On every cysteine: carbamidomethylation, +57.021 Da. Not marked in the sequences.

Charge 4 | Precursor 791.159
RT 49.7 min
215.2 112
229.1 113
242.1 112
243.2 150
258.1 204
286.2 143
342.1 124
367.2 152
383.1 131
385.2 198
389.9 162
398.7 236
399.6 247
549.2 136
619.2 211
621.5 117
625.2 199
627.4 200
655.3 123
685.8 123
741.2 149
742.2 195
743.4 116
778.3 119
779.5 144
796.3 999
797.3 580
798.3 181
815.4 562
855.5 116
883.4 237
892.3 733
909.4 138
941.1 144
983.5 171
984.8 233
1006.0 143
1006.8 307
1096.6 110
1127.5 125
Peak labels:
  385.2 y3 +HTK
  796.3 y7
  398.7 y7(2+)
  909.4 y8 +I
  742.2 b7
  685.8 b12(2+)
  815.4 b14(2+) +EE
  892.3 b16(2+) +PG
  627.4 b17(3+) +P
  1127.5 b20(2+) +MLE
  367.2 y3-18
  778.3 y7-18
  1006.0 b18(2+) or b27(3+)
  743.4 b7 isotope
  797.3 y7 isotope
Best candidate: DGTQINLHHLIQEEPGPMLEIPNSLHTK, 90%
Bonds covered: 8 of 27
Source protein: Toxin YobL (yobL, O34330)
Protein positions: 529-556
Precursor neutral mass: 3160.607 Da

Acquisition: The analysed material came from Bacillus subtilis subsp. subtilis NCIB 3610 = ATCC 6051 = DSM 10. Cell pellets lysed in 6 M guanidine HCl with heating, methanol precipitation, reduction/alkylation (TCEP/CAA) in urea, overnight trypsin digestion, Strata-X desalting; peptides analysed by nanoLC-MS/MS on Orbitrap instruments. Sample details: strain: NCIB 3610; material: pellicle biofilm cells; time: 32 h. Cleavage enzyme: trypsin. Method used for fragmentation: HCD. Fragment m/z values are accurate only to about 0.5.